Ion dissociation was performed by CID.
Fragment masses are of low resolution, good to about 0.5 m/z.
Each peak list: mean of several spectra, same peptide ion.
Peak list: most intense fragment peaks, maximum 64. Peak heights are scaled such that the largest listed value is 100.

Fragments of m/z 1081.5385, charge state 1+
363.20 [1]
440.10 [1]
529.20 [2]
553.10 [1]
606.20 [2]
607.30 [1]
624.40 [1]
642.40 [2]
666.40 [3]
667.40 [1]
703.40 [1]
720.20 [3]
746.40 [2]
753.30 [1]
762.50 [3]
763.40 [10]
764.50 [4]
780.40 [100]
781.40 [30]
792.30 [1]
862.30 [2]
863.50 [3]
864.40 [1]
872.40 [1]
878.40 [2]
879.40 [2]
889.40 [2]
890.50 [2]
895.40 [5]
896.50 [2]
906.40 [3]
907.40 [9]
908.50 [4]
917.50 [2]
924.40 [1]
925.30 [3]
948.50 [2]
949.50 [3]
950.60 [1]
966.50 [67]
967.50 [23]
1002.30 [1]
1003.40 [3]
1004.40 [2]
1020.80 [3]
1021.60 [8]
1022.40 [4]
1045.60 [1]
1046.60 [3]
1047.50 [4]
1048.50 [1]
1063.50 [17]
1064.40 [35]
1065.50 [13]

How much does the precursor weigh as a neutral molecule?
Neutral mass = 1 × (m/z − 1.00728) = 1080.531 Da.

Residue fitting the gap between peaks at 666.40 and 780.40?
The two peaks differ by 114.00; this matches asparagine (N), residue mass 114.04.

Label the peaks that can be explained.
| m/z | ion |
|---|---|
| 780.40 | y6 |
| 966.50 | y8 |
| 1064.40 | precursor-NH3 |
| 781.40 | y6 isotope |
| 967.50 | y8 isotope |
| 1063.50 | precursor-H2O |
| 763.40 | y6-NH3 |
| 907.40 | b8 |
| 908.50 | b8 isotope |
| 764.50 | y6-NH3 isotope |
| 666.40 | y5 |
| 889.40 | b8-H2O |
| 667.40 | y5 isotope |

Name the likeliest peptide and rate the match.
1. DADNLLQHR	0.99

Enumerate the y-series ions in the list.
y5, y6 and y8.

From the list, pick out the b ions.
b8.

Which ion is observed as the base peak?
m/z 780.40 is identified as y6, representing the last 6 residues (NLLQHR), charge 1+.